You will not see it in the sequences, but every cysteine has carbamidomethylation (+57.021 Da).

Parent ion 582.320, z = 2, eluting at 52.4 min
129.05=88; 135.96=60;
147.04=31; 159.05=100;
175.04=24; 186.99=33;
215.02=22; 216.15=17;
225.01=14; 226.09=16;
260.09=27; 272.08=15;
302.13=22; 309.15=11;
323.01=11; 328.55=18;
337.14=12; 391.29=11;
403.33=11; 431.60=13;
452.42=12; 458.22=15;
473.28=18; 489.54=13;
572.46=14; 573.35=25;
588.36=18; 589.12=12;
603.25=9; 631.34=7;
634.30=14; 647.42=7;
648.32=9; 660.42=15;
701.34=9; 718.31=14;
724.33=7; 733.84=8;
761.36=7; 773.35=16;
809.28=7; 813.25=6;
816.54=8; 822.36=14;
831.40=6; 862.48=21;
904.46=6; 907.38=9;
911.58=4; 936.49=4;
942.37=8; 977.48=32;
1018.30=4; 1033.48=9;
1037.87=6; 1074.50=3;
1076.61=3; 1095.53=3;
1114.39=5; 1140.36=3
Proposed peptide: SVDTLKEMIK
How sure: very high
Modifications: none
Theoretical neutral mass: 1162.6268 Da
Bond coverage: 8 of 9
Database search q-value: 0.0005
From protein: Pyruvate kinase PKM isoform X1 (pkma, A0AC58HSQ6)
Precursor neutral mass: 1162.625 Da
Fragment matches: 129.05 (y1-H2O), 147.04 (y1), 159.05 (a2), 186.99 (b2), 260.09 (y2), 302.13 (b3), 391.29 (y3), 573.35 (precursor-H2O^2), 631.34 (y5-NH3), 648.32 (y5), 761.36 (y6), 773.35 (b7), 862.48 (y7), 904.46 (b8), 977.48 (y8), 1076.61 (y9)

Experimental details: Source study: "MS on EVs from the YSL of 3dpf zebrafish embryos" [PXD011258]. Origin (species): Danio rerio. enzyme=trypsin. MS/MS on LTQ Orbitrap, fragmentation by HCD. MS2 resolution: low (0.5 m/z tolerance).